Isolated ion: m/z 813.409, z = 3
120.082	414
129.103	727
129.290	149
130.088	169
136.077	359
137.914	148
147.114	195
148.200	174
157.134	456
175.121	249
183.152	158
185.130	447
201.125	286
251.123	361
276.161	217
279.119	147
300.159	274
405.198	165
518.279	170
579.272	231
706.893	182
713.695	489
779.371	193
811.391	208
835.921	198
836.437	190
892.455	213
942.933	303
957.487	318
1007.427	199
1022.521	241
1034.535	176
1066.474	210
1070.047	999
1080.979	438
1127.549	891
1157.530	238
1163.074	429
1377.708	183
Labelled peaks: 1070.05 [y17++], 1127.55 [y18++], 129.10 [y1-H2O], 713.70 [y17+++], 157.13 [a2], 185.13 [b2], 1163.07 [y19++], 120.08 [imm(F)], 136.08 [imm(Y)], 201.13 [internal-IS], 300.16 [b3], 276.16 [y2], 892.46 [y14++], 835.92 [y13++], 147.11 [y1], 779.37 [y12++], 518.28 [y4], 130.09 [y1-NH3], 405.20 [y3]
Candidate sequences:
#1 IADPEELIISREEFYDIEEK, probability 0.90
Formula: C109H168N24O39; Calculated mass: 2437.1901 Da; Backbone bonds with an ion: 10 of 19; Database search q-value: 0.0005; Precursor neutral mass: 2437.205 Da

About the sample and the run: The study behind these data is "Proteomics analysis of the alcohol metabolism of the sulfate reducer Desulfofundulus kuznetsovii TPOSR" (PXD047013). Sample species: Desulfofundulus sp. TPOSR. Digested with trypsin. Acquisition details: instrument Orbitrap Exploris 480, fragmentation HCD.